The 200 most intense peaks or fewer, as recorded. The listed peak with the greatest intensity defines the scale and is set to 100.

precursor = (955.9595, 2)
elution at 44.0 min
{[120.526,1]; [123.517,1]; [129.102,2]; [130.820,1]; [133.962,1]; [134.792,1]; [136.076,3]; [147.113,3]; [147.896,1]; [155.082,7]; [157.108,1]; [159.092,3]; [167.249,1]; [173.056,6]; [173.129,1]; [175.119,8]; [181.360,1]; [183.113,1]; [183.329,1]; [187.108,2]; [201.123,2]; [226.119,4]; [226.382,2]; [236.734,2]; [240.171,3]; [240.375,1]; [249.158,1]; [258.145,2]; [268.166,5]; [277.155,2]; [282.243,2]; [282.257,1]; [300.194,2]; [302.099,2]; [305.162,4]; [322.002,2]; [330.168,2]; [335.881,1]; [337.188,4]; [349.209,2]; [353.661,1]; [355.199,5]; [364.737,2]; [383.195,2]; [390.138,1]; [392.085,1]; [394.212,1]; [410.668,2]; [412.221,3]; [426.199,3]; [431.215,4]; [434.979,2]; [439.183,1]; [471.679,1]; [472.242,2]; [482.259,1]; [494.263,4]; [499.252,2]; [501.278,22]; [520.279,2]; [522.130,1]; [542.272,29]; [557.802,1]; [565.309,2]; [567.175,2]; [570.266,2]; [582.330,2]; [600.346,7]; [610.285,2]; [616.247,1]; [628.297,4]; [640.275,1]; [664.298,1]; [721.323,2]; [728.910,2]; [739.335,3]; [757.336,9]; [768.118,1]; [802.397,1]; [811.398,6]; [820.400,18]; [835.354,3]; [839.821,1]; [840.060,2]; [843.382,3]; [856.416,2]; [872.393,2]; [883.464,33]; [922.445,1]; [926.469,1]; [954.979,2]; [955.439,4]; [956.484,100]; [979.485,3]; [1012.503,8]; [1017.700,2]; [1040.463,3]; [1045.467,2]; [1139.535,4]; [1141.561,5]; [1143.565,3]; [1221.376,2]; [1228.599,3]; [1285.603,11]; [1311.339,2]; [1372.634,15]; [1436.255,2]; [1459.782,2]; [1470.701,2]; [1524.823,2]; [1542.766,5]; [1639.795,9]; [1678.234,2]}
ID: [Carbamyl]-EVPGLSGSEEPGEVPQTR [99%]
Modifications: carbamylation on the N-terminus; Formula: C79H127N23O32; Precursor error: +1.4 ppm; Explained intensity: 37%; Protein's organism: Homo sapiens; Order not fixed by the main ion series: P3-G4, G7-E9, P11-E13, P15-T17
Peak annotations: 175.119 y1+, 501.278 y4+, 600.346 y5+, 883.464 y8+, 1012.503 y9+, 1285.603 y12+, 1372.634 y13+, 1639.795 y16+, 820.400 y16++, 173.056 b1+, 426.199 b4+, 157.108 y1-H2O+, 811.398 y16-H2O++, 155.082 internal-PG, 173.129 internal-LS-CO, 183.113 internal-LS-H2O, 201.123 internal-LS, 226.119 internal-PQ, 258.145 internal-GLS, 268.166 internal-PGL, 355.199 internal-PGLS, 383.195 internal-PGEV, 412.221 internal-PGLSG, 499.252 internal-PGLSGS

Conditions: The sample derives from Homo sapiens. Conditions of this sample: clinical group: histologically normal; time: adult; material: monocytes; extract: basic reversed-phase peptide fractionation; method: basic reversed-phase fractionation, LTQ Orbitrap Elite; fraction: 14. The proteins had been digested by trypsin. Fragmentation = HCD.